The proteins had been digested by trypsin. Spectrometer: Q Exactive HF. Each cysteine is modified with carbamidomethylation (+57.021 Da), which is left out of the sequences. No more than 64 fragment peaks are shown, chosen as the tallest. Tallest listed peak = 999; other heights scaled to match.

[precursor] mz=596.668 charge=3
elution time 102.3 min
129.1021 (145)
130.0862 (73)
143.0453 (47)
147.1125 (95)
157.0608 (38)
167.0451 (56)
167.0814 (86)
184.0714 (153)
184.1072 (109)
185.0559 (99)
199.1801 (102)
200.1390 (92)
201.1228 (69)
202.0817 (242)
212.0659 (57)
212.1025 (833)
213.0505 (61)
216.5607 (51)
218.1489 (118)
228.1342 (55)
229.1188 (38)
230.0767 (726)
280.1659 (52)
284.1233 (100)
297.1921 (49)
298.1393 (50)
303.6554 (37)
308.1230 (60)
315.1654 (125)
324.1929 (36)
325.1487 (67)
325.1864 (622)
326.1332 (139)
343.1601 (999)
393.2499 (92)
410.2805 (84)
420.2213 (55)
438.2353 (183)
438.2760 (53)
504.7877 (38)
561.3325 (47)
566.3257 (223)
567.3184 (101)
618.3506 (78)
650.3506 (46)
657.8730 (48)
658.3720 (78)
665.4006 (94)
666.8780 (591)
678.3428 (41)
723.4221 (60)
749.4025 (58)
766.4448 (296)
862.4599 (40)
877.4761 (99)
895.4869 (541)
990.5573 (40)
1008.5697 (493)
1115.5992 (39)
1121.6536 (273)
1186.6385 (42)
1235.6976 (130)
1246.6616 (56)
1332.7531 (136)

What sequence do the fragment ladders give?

Converting the precursor at m/z 596.668 (3+) to neutral mass gives 1786.982 Da.

Reading from the C-terminal end, the y series starts at water plus a proton (19.018):
y1 147.1125: +128.0947 = K
y2 218.1489: +71.0364 = A
y4 438.2353: +220.0864 = a gap that may be G + Y (this step gives no order)
y5 566.3257: +128.0904 = K
y6 665.4006: +99.0749 = V
y7 766.4448: +101.0442 = T
y8 895.4869: +129.0421 = E
y9 1008.5697: +113.0828 = L/I
y10 1121.6536: +113.0839 = L/I
y11 1235.6976: +114.0440 = N
y12 1332.7531: +97.0555 = P
Going from the last y ion to the whole peptide (MH+): 455.24 = a gap (residues unknown)

b series read N-terminus first; origin at a proton (1.007):
b2 230.0767: +229.0694 = a gap that may be D + N (this step gives no order)
b3 343.1601: +113.0834 = L/I

Between the cleavages of b 343.1601 and y 1332.7531, by the precursor mass: 113.08 = L/I

Sequence with mass gaps: [229.0694 Da]LLPNLLETVK[220.0864 Da]AK. L is written for L/I.

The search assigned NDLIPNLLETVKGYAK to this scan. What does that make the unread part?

ND weighs 229.070, for the gap of 229.0694.
GY weighs 220.085, for the gap of 220.0864.
The peptide's calculated mass is 1786.983 Da.

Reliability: 0.99
Assignments:
129.1021	y1-H2O
130.0862	y1-NH3
147.1125	y1
184.1072	internal-PN-CO
200.1390	y2-H2O
201.1228	y2-NH3
202.0817	a2
212.0659	b2-H2O
212.1025	internal-PN
213.0505	b2-NH3
218.1489	y2
228.1342	internal-NL
229.1188	internal-DL
230.0767	b2
315.1654	a3
325.1487	b3-H2O
325.1864	internal-IPN
326.1332	b3-NH3
343.1601	b3
420.2213	y4-H2O
438.2353	y4
504.7877	y9^2
561.3325	y10^2
566.3257	y5
618.3506	y11^2
657.8730	y12-H2O^2
658.3720	y12-NH3^2
665.4006	y6
666.8780	y12^2
723.4221	y13^2
766.4448	y7
877.4761	y8-H2O
895.4869	y8
990.5573	y9-H2O
1008.5697	y9
1121.6536	y10
1235.6976	y11
1332.7531	y12